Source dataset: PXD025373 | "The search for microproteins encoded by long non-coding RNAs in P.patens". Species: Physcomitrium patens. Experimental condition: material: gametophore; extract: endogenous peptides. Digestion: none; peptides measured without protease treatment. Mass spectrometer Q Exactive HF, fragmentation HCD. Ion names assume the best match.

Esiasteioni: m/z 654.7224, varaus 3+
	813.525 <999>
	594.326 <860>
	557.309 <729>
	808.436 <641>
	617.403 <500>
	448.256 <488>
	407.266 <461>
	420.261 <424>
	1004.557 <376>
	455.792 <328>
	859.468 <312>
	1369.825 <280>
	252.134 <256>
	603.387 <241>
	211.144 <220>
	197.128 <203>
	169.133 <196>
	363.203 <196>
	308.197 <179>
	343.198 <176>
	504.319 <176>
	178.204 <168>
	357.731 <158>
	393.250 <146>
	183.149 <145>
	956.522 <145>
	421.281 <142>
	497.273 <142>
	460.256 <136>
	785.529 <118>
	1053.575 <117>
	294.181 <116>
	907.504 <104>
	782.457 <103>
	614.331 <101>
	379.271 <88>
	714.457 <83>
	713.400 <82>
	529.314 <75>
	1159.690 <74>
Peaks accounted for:
b8 813.525
internal PPPPPA 557.309
b6 617.403
internal PPGPV 448.256
internal PLPV 407.266
b14 1369.825
internal PPG 252.134
internal PLPVPV 603.387
b2 211.144
internal PPPA 363.203
b3 308.197
internal PLPVP 504.319
internal PVPV 393.250
a2 183.149
b4 421.281
internal PPPPA 460.256
a8 785.529
internal PVP 294.181
b7 714.457
Peptide: PLPLPVPVPPPPPAPPGPVQ-[Amidated]
How sure: probable
Modifications: amidation on the C-terminus
Error: -2.5 ppm
Cleavages seen: 7 of 19
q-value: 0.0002
Protein: Wbp11/ELF5/Saf1 N-terminal domain-containing protein (LOC112280917, A0A2K1KLL8)
Measured neutral mass: 1961.145 Da